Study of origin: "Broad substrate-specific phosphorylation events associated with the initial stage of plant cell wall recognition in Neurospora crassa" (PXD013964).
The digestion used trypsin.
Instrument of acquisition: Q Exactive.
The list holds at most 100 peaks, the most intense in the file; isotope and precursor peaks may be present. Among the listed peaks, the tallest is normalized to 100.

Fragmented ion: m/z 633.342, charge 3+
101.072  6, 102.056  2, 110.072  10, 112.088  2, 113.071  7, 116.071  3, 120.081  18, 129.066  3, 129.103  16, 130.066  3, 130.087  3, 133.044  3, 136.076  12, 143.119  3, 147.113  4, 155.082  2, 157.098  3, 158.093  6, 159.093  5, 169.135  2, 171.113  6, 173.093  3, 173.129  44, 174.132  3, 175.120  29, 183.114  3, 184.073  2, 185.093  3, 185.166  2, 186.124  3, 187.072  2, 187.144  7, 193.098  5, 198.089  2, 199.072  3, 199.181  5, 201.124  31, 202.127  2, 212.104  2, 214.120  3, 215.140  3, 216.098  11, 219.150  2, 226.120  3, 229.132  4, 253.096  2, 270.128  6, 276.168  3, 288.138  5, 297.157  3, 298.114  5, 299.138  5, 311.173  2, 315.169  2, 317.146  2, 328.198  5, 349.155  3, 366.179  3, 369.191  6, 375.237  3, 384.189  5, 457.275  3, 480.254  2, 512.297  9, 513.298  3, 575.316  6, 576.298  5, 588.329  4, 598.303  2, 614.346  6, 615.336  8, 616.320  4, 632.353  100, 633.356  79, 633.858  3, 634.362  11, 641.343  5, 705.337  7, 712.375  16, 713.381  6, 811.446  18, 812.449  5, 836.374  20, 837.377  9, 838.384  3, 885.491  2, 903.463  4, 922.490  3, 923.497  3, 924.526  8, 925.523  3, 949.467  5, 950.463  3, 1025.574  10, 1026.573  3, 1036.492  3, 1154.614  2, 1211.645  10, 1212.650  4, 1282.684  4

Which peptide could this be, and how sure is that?
SLVTNTAGETIVAEHVTR, very likely

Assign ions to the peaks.
a2	173.129
b2	201.124
y1	175.120
y7	811.446
y6	712.375
y9	1025.574
y11	1211.645
Imm-H	110.072
y4	512.297
y8	924.526
y1-NH3	158.093
y6 M+1	713.381
y7 M+1	812.449
int. TNT-H2O	299.138
y5	641.343
y11 M+1	1212.650
y12	1282.684
y9 M+1	1026.573
y8 M+1	925.523
y2	276.168
a2 M+1	174.132
b2-H2O	183.114
int. EHV	366.179
y4 M+1	513.298
int. VTN-H2O	297.157
y3	375.237
int. TNT	317.146
b2 M+1	202.127
int. VTN	315.169
y10	1154.614
Imm-E	102.056
Imm-R-NH3	112.088

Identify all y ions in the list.
y1, y2, y3, y4, y5, y6, y7, y8, y9, y10, y11 and y12.

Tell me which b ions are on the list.
b2.